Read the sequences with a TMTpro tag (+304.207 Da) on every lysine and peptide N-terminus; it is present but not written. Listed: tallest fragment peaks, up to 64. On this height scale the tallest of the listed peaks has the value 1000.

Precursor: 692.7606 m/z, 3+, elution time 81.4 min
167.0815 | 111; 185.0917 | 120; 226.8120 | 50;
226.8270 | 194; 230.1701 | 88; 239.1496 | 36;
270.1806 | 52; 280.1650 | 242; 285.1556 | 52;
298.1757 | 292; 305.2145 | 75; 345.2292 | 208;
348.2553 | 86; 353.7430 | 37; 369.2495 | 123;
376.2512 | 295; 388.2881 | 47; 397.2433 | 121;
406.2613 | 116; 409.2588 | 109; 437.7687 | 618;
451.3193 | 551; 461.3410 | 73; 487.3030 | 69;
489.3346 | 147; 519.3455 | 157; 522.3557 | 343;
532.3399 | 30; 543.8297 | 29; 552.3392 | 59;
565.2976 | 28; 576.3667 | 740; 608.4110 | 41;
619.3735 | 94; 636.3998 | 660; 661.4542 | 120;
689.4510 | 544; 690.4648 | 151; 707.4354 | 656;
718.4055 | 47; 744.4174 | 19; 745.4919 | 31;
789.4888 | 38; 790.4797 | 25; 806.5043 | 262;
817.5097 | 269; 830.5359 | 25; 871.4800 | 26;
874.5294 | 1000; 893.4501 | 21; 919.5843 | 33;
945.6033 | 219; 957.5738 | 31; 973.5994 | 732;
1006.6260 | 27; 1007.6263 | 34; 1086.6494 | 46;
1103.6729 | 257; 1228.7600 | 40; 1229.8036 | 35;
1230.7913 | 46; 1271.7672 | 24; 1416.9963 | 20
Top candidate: TLGIQGVPSLVANAK, 0.99
Precursor error: +0.0 ppm
Backbone bonds with an ion: 14 of 14
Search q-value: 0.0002
Residues the ladder does not order: none
Fragment assignments: 167.0815 [internal PS-H2O], 185.0917 [internal PS], 280.1650 [internal PSL-H2O], 285.1556 [internal QGV], 298.1757 [internal PSL], 305.2145 [intact tag], 397.2433 [internal VPSL], 406.2613 [b1], 451.3193 [y1], 519.3455 [b2], 522.3557 [y2], 543.8297 [y8-NH3^2], 552.3392 [y8^2], 576.3667 [b3], 619.3735 [y3-NH3], 636.3998 [y3], 661.4542 [a4], 689.4510 [b4], 707.4354 [y4], 806.5043 [y5], 817.5097 [b5], 874.5294 [b6], 919.5843 [y6], 945.6033 [a7], 973.5994 [b7], 1006.6260 [y7], 1007.6263 [y7+i], 1086.6494 [y8-NH3], 1103.6729 [y8]

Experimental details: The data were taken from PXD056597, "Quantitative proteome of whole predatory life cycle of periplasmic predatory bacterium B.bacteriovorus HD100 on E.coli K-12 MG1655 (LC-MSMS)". The analysed material came from Bdellovibrio bacteriovorus HD100. Sample details: strain: HD100 and K-12 MG1655; material: cell pellet; genotype: wild type; medium: Ca/HEPES buffer. Enzymatic digestion was performed using trypsin. Data acquired on Orbitrap Fusion Lumos.